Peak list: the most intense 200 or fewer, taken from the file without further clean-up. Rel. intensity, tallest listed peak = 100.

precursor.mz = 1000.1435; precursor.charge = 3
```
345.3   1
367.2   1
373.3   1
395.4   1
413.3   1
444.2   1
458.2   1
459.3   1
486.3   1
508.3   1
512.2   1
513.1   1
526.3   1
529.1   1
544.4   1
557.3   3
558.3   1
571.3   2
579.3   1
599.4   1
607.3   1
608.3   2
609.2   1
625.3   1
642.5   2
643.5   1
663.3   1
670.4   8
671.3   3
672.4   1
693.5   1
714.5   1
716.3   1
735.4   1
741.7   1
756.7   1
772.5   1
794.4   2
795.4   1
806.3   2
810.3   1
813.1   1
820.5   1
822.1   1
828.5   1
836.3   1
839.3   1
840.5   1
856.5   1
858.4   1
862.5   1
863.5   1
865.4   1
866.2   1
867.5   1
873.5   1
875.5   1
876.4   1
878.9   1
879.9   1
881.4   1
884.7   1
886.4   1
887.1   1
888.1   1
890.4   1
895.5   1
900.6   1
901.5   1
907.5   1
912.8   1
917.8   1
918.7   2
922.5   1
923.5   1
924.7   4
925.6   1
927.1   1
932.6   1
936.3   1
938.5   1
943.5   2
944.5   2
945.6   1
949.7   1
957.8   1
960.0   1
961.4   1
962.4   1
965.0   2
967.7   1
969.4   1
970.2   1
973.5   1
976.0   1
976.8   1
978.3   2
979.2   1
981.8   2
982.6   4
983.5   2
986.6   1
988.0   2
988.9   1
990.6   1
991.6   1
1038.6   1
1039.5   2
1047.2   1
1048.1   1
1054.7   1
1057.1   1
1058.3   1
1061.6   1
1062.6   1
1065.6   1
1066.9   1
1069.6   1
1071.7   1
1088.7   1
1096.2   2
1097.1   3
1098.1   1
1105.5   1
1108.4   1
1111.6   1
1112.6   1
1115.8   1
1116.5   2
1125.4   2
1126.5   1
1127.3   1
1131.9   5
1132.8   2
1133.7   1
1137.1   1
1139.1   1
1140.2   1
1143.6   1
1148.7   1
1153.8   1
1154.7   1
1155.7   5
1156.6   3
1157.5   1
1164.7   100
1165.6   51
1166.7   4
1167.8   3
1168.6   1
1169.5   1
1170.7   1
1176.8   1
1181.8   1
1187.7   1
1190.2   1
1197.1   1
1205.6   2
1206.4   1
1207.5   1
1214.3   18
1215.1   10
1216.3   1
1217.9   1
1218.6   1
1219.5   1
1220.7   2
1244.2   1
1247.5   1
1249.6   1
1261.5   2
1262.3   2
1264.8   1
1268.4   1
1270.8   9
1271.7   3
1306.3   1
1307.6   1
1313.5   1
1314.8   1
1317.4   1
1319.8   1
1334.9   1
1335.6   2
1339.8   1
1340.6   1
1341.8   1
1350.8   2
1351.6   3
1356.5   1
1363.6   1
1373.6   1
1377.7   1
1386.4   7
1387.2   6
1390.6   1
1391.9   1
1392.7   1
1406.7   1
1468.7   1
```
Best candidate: LIAC(cam)LVPTQDEDVHC(cam)NAAQSLC(cam)DIVR via the M+1 peak
Reliability: 0.45
Next best: LIAC(cam)LVPTQDEDVHC(cam)NAAQ(deam)SLC(cam)DIVR (0.35); LIAC(cam)LVPTQDEDVHC(cam)N(deam)AAQSLC(cam)DIVR (0.05)
Measured neutral mass: 2997.409 Da (M+1 peak)
Peak labels (best match): 1164.7 is y20++, 1214.3 is y21++, 1270.8 is y22++, 1350.8 is y23++, 1386.4 is y24++, 571.3 is b5+, 670.4 is b6+, 1155.7 is y20-H2O++, 671.3 is b6+ isotope

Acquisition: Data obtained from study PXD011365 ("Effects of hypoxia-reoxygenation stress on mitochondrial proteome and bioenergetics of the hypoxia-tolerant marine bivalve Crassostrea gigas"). organism=Magallana gigas. Sample conditions: material: gill mitochondria; extract: phosphoprotein-enriched mitochondrial proteins. The protease here was trypsin. The fragment scans are low resolution (about ±0.5 m/z).